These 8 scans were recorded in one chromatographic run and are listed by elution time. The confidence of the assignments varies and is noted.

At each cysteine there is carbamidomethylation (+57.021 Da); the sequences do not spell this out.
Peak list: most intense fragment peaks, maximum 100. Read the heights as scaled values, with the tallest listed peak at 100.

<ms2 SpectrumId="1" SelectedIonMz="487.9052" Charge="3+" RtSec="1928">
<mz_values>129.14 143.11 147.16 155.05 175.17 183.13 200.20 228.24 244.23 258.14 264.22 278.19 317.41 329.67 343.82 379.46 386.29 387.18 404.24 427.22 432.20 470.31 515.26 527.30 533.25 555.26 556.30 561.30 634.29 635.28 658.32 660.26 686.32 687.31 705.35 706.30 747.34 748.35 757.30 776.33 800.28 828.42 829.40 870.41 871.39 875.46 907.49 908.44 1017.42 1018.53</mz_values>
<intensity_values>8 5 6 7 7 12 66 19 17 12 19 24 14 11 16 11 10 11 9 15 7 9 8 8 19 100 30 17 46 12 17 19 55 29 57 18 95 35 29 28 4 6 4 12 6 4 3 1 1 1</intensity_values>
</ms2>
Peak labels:
147.16 → y1 +K
404.24 → y3 +QE
533.25 → y4 +E
634.29 → y5 +T
705.35 → y6 +A
776.33 → y7 +A
907.49 → y8 +M
427.22 → b3 +(ac)-IRD
555.26 → b4 +Q
278.19 → b4++
686.32 → b5 +M
343.82 → b5++
757.30 → b6 +A
379.46 → b6++
828.42 → b7 +A
129.14 → y1-H2O
258.14 → y2-H2O
386.29 → y3-H2O
387.18 → y3-NH3
515.26 → y4-H2O
1017.42 → y9-H2O
527.30 → a4
658.32 → b11++ or a5
556.30 → b4 isotope
635.28 → y5 isotope
687.31 → b5 isotope
706.30 → y6 isotope
908.44 → y8 isotope
Peptide: (ac)-IRDQMAATEQEK, highly likely, 85%
Precursor error: +0.6 ppm
Share of listed intensity explained: 60%
Observed mass: 1460.694 Da

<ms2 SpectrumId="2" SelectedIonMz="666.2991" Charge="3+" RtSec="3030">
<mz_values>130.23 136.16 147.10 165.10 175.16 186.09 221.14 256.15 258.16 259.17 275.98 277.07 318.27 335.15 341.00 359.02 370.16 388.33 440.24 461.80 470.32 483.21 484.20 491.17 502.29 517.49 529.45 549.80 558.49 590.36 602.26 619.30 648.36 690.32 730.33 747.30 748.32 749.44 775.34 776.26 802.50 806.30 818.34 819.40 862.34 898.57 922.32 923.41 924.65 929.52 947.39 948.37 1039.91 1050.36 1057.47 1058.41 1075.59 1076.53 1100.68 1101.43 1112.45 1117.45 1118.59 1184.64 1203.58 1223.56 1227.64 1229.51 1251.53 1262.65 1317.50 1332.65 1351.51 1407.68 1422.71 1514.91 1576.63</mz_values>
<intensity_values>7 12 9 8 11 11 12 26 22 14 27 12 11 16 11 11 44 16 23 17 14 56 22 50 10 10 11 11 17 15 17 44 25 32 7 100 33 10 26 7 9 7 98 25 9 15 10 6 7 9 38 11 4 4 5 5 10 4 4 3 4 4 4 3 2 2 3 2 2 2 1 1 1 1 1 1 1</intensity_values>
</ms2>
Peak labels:
175.16 → y1 +R
335.15 → y2 +C
491.17 → y4 +GV
619.30 → y5 +Q
690.32 → y6 +A
747.30 → y7 +G
818.34 → y8 +A
947.39 → y9 +E
1075.59 → y10 +Q
1351.51 → y12 +EM(ox)
256.15 → b2 +(+26)-TQ
370.16 → b3 +N
483.21 → b4 +I
775.34 → b6 +YE
388.33 → b6++
922.32 → b7 +M(ox)
461.80 → b7++
1050.36 → b8 +Q
590.36 → b9++ +E
602.26 → y5-NH3
730.33 → y7-NH3
1057.47 → y10-H2O
1058.41 → y10-NH3
529.45 → y10-H2O++
862.34 → y15-H2O++
136.16 → imm. Y
484.20 → b4 isotope
748.32 → y7 isotope
776.26 → b6 isotope
819.40 → y8 isotope
923.41 → b7 isotope
948.37 → y9 isotope
1076.53 → y10 isotope
Peptide: (+26)-TQNIYEM(ox)QEAGAQGVCR, highly likely, 85%
Precursor error: -1.2 ppm
Share of listed intensity explained: 68%
Observed mass: 1995.875 Da

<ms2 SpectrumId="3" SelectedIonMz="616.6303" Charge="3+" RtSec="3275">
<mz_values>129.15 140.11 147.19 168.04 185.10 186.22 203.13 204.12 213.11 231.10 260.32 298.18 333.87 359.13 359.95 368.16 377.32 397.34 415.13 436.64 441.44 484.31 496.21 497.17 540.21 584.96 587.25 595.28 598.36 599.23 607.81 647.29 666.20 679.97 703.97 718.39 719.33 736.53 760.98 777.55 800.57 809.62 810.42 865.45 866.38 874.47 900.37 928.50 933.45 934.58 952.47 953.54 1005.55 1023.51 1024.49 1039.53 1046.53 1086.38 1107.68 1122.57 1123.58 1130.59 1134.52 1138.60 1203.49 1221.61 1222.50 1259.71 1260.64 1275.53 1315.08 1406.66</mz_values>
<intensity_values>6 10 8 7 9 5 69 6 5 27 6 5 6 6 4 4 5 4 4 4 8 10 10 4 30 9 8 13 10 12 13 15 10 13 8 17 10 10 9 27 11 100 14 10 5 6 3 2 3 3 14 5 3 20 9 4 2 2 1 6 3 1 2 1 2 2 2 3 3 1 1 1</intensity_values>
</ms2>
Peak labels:
147.19 → y1 +K
260.32 → y2 +I
397.34 → y3 +H
484.31 → y4 +S
647.29 → y5 +Y
718.39 → y6 +A
865.45 → y7 +F
952.47 → y8 +S
1023.51 → y9 +A
1122.57 → y10 +V
1259.71 → y11 +H
1406.66 → y12 +M(ox)
703.97 → y12++
760.98 → y13++ +N
809.62 → y14++ +P
540.21 → y14+++
231.10 → b2 +TE
129.15 → y1-H2O
1005.55 → y9-H2O
800.57 → y14-H2O++
213.11 → b2-H2O
203.13 → a2
719.33 → y6 isotope
866.38 → y7 isotope
953.54 → y8 isotope
1024.49 → y9 isotope
1123.58 → y10 isotope
1260.64 → y11 isotope
Peptide: TEPNM(ox)HVASFAYSHIK, more likely than not, 70%
Observed mass: 1846.869 Da

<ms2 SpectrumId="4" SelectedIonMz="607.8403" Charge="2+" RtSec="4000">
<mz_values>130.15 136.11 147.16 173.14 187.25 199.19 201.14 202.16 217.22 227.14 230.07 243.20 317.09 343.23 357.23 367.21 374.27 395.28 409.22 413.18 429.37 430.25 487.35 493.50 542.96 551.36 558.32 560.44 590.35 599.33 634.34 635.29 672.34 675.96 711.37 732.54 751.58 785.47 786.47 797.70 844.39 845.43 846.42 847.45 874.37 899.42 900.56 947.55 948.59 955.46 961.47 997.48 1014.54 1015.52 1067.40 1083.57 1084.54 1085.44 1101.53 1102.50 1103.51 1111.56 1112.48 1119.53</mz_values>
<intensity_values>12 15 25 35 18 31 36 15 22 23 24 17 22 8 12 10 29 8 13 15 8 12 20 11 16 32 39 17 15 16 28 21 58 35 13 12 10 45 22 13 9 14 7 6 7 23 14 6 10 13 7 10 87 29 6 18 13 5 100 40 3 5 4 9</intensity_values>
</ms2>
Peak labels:
147.16 → y1 +K
374.27 → y3 +NI
487.35 → y4 +L
558.32 → y5 +A
672.34 → y6 +N
785.47 → y7 +L
1014.54 → y9 +NN(deam)
1101.53 → y10 +S
551.36 → y10++
201.14 → b2 +IS
430.25 → b4 +NN(deam)
955.46 → b9
130.15 → y1-NH3
243.20 → y2-NH3
357.23 → y3-NH3
997.48 → y9-NH3
1083.57 → y10-H2O
413.18 → b4-NH3
711.37 → b7-NH3
173.14 → a2
786.47 → y7 isotope
1015.52 → y9 isotope
1102.50 → y10 isotope
Peptide: ISNN(deam)LNALNIK, more likely than not, 70%; or ISN(deam)NLNALNIK, less likely, 30%
The doubt is over which residue is modified.
Observed mass: 1213.666 Da

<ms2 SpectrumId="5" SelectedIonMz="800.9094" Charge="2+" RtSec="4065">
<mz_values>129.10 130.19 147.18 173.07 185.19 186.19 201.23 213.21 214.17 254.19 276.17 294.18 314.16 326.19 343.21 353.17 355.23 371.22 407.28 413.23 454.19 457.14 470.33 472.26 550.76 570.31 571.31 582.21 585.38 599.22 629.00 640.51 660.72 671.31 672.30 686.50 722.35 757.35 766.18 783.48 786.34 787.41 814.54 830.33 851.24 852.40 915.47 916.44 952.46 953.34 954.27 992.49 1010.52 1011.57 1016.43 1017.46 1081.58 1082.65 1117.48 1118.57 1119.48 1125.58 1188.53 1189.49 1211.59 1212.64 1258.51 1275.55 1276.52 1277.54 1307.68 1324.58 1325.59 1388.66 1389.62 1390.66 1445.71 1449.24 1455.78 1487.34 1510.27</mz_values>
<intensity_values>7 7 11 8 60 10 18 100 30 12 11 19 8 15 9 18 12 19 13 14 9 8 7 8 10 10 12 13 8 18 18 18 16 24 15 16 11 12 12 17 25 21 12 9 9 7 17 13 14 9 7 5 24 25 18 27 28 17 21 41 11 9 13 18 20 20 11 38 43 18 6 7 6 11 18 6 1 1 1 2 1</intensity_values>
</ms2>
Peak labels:
147.18 → y1 +K
294.18 → y2 +M(ox)
407.28 → y3 +L
570.31 → y4 +Y
671.31 → y5 +T
786.34 → y6 +N(deam)
915.47 → y7 +E
1016.43 → y8 +T
1117.48 → y9 +T
1188.53 → y10 +A
1275.55 → y11 +S
1388.66 → y12 +I
213.21 → b2 +VL
326.19 → b3 +I
413.23 → b4 +S
585.38 → b6 +AT
1307.68 → b12
129.10 → y1-H2O
130.19 → y1-NH3
276.17 → y2-H2O
1258.51 → y11-NH3
185.19 → a2
916.44 → y7 isotope
Peptide: VLISATTEN(deam)TYLM(ox)K, highly likely, 95%
Precursor error: -1.5 ppm
Share of listed intensity explained: 37%
Observed mass: 1599.804 Da

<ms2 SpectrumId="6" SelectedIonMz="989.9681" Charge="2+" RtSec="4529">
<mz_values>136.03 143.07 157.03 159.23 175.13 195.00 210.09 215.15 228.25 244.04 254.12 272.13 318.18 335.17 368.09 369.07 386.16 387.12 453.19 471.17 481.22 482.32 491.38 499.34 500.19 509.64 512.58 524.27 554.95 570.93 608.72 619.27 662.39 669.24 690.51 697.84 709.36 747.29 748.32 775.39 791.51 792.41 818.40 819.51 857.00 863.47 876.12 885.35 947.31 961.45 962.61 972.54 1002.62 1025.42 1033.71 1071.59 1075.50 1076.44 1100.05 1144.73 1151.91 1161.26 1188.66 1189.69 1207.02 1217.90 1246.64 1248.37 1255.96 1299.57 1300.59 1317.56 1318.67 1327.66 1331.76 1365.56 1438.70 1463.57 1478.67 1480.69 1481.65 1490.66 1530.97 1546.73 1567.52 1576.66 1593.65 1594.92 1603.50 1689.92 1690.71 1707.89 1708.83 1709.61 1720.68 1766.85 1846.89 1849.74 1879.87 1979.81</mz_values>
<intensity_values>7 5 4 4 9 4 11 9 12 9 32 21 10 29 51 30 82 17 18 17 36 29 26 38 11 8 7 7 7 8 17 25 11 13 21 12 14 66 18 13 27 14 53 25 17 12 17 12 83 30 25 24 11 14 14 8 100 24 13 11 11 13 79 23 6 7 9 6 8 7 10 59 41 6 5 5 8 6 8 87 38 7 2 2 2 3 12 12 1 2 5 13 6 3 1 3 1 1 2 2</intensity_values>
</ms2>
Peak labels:
175.13 → y1 +R
335.17 → y2 +C
491.38 → y4 +GV
619.27 → y5 +Q
690.51 → y6 +A
747.29 → y7 +G
818.40 → y8 +A
947.31 → y9 +E
1075.50 → y10 +Q
1188.66 → y11 +L
1317.56 → y12 +E
1480.69 → y13 +Y
1593.65 → y14 +I
1707.89 → y15 +N
272.13 → b2 +(ac)-TQ
386.16 → b3 +N
499.34 → b4 +I
662.39 → b5 +Y
791.51 → b6 +E
157.03 → y1-H2O
318.18 → y2-NH3
1299.57 → y12-H2O
1300.59 → y12-NH3
1463.57 → y13-NH3
1576.66 → y14-NH3
1689.92 → y15-H2O
1690.71 → y15-NH3
254.12 → b2-H2O
368.09 → b3-H2O
481.22 → b4-H2O
244.04 → a2
471.17 → a4
136.03 → imm. Y
387.12 → b3 isotope
500.19 → b4 isotope
748.32 → y7 isotope
792.41 → b6 isotope
819.51 → y8 isotope
1076.44 → y10 isotope
1189.69 → y11 isotope
1318.67 → y12 isotope
1481.65 → y13 isotope
1708.83 → y15 isotope
Peptide: (ac)-TQNIYELQEAGAQGVCR, more likely than not, 80%
Observed mass: 1977.922 Da

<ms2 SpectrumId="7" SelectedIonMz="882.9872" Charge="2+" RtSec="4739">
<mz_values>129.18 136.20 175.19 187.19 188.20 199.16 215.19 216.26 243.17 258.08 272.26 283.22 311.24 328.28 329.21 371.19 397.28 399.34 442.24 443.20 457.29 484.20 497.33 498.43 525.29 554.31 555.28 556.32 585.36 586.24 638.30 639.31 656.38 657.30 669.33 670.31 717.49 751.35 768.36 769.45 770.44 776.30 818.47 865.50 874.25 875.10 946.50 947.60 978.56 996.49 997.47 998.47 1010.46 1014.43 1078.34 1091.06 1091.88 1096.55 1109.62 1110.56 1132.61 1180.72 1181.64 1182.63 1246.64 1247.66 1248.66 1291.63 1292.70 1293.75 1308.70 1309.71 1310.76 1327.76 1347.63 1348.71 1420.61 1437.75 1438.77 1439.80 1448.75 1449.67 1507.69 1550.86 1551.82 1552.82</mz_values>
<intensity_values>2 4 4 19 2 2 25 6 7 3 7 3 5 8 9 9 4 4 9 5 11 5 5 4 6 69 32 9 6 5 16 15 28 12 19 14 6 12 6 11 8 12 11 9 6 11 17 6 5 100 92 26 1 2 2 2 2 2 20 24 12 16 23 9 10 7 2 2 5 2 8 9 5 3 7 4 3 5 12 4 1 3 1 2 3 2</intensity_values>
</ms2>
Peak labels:
175.19 → y1 +R
272.26 → y2 +P
497.33 → y4 +PK
554.31 → y5 +G
669.33 → y6 +N(deam)
768.36 → y7 +V
996.49 → y9 +PM
1109.62 → y10 +L
1180.72 → y11 +A
1308.70 → y12 +Q
1437.75 → y13 +E
1550.86 → y14 +I
215.19 → b2 +TI
328.28 → b3 +I
457.29 → b4 +E
585.36 → b5 +Q
656.38 → b6 +A
769.45 → b7 +L
1096.55 → b10 +PMV
978.56 → y9-H2O
1291.63 → y12-NH3
311.24 → b3-NH3
638.30 → b6-H2O
1347.63 → b13-H2O
187.19 → a2
751.35 → b7-H2O or y7-NH3
555.28 → y5 isotope
657.30 → b6 isotope
Peptide: TIIEQALPMVN(deam)GPKPR, almost certain, 99%
Precursor error: -0.3 ppm
Share of listed intensity explained: 49%
Observed mass: 1763.960 Da

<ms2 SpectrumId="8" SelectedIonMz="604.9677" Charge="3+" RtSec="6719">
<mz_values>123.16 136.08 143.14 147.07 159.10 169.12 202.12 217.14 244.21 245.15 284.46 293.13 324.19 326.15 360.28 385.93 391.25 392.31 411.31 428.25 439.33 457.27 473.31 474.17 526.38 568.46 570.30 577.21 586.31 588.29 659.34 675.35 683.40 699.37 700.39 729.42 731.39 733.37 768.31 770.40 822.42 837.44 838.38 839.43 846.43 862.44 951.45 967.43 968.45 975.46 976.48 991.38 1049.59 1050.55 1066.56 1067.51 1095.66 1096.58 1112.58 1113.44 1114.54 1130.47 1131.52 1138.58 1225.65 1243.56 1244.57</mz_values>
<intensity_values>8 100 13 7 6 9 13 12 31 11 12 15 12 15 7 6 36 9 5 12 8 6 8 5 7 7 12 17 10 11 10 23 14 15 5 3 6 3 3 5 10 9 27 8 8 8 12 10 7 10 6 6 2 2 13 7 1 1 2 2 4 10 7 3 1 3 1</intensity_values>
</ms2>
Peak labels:
147.07 → y1 +K
244.21 → y2 +P
675.35 → y6
838.38 → y7 +Y
967.43 → y8 +E
1130.47 → y9 +Y
1243.56 → y10 +L
360.28 → b3 +LMD
457.27 → b4 +P
570.30 → b5 +L
683.40 → b6 +L
846.43 → b7 +Y
975.46 → b8 +E
1138.58 → b9 +Y
428.25 → y3-H2O
586.31 → y5-H2O
1112.58 → y9-H2O
217.14 → a2
136.08 → imm. Y
839.43 → y7 isotope
968.45 → y8 isotope
976.48 → b8 isotope
1113.44 → y9-H2O isotope
1131.52 → y9 isotope
1244.57 → y10 isotope
Peptide: LMDPLLYEYAGTW(ox)PK, more likely than not, 65%
Observed mass: 1811.881 Da

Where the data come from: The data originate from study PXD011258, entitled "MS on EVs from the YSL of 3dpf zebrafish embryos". Organism: Danio rerio. The study characterises extracellular vesicles (exosomes) in zebrafish using CD63-pHluorin as a marker. EVs from cultured zebrafish fibroblasts were profiled first. Then EVs from dissociated 3 dpf embryos expressing CD63-pHluorin in the yolk syncytial layer were enriched by GFP-trap and compared with a background pull-down from non-expressing control embryos. Recorded for this sample: material: extracellular vesicles. Proteins were proteolysed with trypsin. The spectra come from LTQ Orbitrap, and fragmentation was by HCD. Expect fragment mass errors of up to 0.5 m/z.